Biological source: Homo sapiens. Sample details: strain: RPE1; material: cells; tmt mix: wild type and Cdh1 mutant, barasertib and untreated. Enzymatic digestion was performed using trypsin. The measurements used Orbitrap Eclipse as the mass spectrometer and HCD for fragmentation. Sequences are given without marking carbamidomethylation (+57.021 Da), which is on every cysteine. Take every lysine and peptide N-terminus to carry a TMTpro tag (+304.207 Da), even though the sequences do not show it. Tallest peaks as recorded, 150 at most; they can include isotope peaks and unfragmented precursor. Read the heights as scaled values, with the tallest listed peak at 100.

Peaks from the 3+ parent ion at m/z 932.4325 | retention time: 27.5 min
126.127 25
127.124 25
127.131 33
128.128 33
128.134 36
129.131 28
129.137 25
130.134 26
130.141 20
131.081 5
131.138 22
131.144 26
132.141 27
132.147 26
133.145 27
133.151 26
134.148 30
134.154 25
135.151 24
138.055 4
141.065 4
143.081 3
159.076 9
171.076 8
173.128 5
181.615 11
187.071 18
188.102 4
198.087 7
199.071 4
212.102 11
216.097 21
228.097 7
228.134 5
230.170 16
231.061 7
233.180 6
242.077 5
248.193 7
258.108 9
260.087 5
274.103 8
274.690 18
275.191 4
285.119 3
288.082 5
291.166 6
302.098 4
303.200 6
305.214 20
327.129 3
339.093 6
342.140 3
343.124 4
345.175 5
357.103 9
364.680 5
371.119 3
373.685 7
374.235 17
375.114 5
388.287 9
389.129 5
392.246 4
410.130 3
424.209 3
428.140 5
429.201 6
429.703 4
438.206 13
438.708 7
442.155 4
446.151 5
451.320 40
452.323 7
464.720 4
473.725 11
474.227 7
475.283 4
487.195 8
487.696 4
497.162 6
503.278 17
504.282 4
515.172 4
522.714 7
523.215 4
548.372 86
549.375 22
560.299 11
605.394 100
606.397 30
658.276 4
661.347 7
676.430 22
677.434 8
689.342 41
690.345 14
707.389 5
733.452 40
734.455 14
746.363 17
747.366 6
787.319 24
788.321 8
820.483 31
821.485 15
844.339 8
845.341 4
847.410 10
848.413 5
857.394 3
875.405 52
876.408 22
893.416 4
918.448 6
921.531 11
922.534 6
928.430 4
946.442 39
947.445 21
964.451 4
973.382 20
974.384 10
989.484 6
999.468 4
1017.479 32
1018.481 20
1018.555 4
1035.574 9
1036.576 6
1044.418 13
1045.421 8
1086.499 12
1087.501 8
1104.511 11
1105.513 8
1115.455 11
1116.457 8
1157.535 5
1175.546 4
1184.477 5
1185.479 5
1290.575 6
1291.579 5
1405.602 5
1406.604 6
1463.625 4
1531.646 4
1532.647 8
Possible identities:
1. S[+79.9663]EGEGEAASADDGSLNTSGAGPK, almost certain, 99%
PTMs: phosphorylation on S1 | Chemical formula: C98[13C]14H182N27[15N]4O49P | Calculated mass: 2794.2791 Da | Mass error: -1.2 ppm | Bond coverage: 14 of 22 | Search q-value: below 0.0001 | From protein: BRISC and BRCA1-A complex member 1 (BABAM1, Q9NWV8) | Residues: 49-71
Fragment assignments: 605.394 y3+ | 548.372 y2+ | 875.405 b6-H3PO4+ | 689.342 b4-H3PO4+ | 451.320 y1+ | 733.452 y5+ | 946.442 b7-H3PO4+ | 128.134 reporter | 128.128 reporter | 127.131 reporter | 1017.479 b8-H3PO4+ | 820.483 y6+ | 606.397 y3+ isotope | 134.148 reporter | 129.131 reporter | 132.141 reporter | 133.145 reporter | 132.147 reporter | 133.151 reporter | 131.144 reporter | 130.134 reporter | 126.127 reporter | 127.124 reporter | 134.154 reporter | 129.137 reporter | 135.151 reporter | 787.319 b4+ | 876.408 b6-H3PO4+ isotope | 131.138 reporter | 549.375 y2+ isotope | 676.430 y4+ | 216.097 int. NT | 947.445 b7-H3PO4+ isotope | 130.141 reporter | 973.382 b6+ | 305.214 cleaved tag | 1018.481 b8-H3PO4+ isotope | 187.071 int. EG | 274.690 y2++ | 503.278 b2-H3PO4+ | 746.363 b5-H3PO4+ | 821.485 y6+ isotope | 734.455 y5+ isotope | 690.345 b4-H3PO4+ isotope | 1044.418 b7+ | 921.531 y7+ | 560.299 b3-H3PO4+ | 1104.511 b9-H3PO4+ | 1115.455 b8+ | 974.384 b6+ isotope | 159.076 int. AS | 258.108 int. GEA | 1035.574 y8+ | 788.321 b4+ isotope | 1045.421 b7+ isotope | 844.339 b5+ | 1116.457 b8+ isotope | 1105.513 b9-H3PO4+ isotope | 274.103 int. SAD | 677.434 y4+ isotope | 231.061 int. DD | 452.323 y1+ isotope | 198.087 int. NT-H2O | 1290.575 b11-H3PO4+ | 1406.604 b12-H3PO4+ isotope | 1036.576 y8+ isotope | 747.366 b5-H3PO4+ isotope | 922.534 y7+ isotope | 303.200 y3++ | 242.077 int. DGS-H2O | 389.129 int. SADD | 260.087 int. DGS | 228.134 int. LN | 1291.579 b11-H3PO4+ isotope | 1185.479 b9-H2O+ isotope | 1184.477 b9-H2O+ | 1405.602 b12-H3PO4+ | 131.081 int. AS-CO | 288.082 int. DDG | 375.114 int. DDGS | 275.191 y2++ isotope | 1018.555 y8-NH3+ | 504.282 b2-H3PO4+ isotope | 141.065 int. AS-H2O | 1175.546 b10-H3PO4+ | 658.276 b3+ | 188.102 int. NT-CO | 845.341 b5+ isotope | 302.098 int. ADD | 143.081 int. AA